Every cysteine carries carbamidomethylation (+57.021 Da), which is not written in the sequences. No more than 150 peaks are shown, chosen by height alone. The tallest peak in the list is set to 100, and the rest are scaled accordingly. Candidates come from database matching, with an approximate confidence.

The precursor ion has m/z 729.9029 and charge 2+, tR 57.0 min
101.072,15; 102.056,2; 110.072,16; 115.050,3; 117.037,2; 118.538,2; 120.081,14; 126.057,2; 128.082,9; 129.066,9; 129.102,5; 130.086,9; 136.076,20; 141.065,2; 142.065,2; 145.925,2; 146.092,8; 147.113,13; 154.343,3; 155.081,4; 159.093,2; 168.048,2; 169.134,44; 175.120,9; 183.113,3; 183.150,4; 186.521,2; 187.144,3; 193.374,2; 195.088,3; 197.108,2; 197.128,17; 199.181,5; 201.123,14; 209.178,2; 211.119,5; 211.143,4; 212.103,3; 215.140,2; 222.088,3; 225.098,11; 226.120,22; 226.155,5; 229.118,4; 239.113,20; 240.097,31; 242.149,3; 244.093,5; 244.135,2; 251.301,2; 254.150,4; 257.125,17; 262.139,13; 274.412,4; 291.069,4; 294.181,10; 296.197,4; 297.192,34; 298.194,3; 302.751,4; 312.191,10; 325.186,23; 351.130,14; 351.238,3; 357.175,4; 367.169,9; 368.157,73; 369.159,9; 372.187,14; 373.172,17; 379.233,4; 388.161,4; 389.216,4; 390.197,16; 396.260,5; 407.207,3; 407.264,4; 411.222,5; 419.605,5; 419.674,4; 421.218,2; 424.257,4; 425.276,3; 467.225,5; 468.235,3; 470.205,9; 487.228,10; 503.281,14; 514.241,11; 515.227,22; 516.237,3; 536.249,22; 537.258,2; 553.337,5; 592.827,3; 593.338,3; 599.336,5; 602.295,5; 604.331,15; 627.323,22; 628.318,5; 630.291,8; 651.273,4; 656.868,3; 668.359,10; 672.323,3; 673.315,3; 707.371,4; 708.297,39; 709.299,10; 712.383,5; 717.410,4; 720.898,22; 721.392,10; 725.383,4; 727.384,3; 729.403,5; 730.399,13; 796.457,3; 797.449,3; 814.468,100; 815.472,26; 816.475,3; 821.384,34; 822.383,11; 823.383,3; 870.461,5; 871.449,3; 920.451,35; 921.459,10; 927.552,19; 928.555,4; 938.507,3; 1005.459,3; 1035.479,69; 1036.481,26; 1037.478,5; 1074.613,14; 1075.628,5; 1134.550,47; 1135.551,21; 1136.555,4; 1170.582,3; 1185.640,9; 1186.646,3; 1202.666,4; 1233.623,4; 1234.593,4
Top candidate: QQQFLPLTIQDK
Est. probability: 0.99
Monoisotopic mass: 1457.7878 Da
Precursor mass error: +2.3 ppm
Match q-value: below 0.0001
Taxon: Drosophila melanogaster
Measured neutral mass: 1457.791 Da
Matched peaks: 147.113 y1, 262.139 y2, 390.197 y3, 503.281 y4, 604.331 y5, 717.410 y6, 814.468 y7, 927.552 y8, 1074.613 y9, 1202.666 y10, 257.125 b2, 129.102 y1-H2O, 130.086 y1-NH3, 372.187 y3-H2O, 373.172 y3-NH3, 796.457 y7-H2O, 797.449 y7-NH3, 1185.640 y10-NH3, 592.827 y10-H2O²⁺, 593.338 y10-NH3²⁺, 656.868 y11-H2O²⁺, 239.113 b2-H2O, 240.097 b2-NH3, 367.169 b3-H2O, 368.157 b3-NH3, 514.241 b4-H2O, 515.227 b4-NH3, 627.323 b5-H2O, 628.318 b5-NH3, 938.507 b8-H2O, 101.072 a1, 720.898 precursor-H2O²⁺, 183.150 internal LP-CO, 187.144 internal LT-CO, 197.128 internal LT-H2O, 211.143 internal LP, 215.140 internal LT, 242.149 internal IQ, 244.093 internal QD, 294.181 internal PLT-H2O, 312.191 internal PLT, 357.175 internal IQD, 389.216 internal QFL, 425.276 internal LPLT, 553.337 internal PLTIQ, 668.359 internal PLTIQD, 120.081 imm. F, 369.159 b3-NH3+i, 815.472 y7+i, 816.475 y7+2i, 928.555 y8+i, 1186.646 y10-NH3+i

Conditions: The analysed material came from Drosophila melanogaster. Sample details: material: flight muscle. Proteins were digested with trypsin. Fragmentation was carried out by HCD, with Q Exactive HF as the instrument.